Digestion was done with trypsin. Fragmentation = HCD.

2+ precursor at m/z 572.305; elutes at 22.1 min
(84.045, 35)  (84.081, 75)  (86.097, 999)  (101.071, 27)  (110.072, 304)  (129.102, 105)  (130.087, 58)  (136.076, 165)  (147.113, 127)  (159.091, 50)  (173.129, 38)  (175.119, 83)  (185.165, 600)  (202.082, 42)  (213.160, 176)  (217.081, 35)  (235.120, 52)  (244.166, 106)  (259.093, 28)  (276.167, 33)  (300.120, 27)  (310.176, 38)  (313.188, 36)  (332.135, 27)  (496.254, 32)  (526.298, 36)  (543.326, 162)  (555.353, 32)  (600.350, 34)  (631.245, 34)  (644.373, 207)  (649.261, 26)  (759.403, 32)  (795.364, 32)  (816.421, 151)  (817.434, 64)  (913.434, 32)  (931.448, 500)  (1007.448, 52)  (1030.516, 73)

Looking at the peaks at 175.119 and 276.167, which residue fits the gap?
The spacing comes out at 101.048. That corresponds to threonine (T), residue mass 101.048.

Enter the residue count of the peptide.
11 residues long.

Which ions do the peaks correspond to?
86.10 [immonium L/I]; 185.17 [a(2)]; 931.45 [y(9)]; 644.37 [y(6)]; 213.16 [b(2)]; 543.33 [y(5)]; 816.42 [y(8)]; 175.12 [y(1)]; 1030.52 [y(10)]; 310.18 [b(3)-H2O]; 526.30 [y(5)-NH3]; 217.08 [int. DT]; 276.17 [y(2)]; 913.43 [y(9)-H2O]; 759.40 [y(7)]

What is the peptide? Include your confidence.
IVDGDTPGITR, probability 99%

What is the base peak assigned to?
Ion immonium L/I is the peak at m/z 86.097: the immonium ion of leucine or isoleucine.

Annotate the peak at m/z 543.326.
m/z 543.326 is identified as y(5), representing the last 5 residues (PGITR), charge 1+.

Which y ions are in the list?
y1, y2, y5, y6, y7, y8, y9 and y10.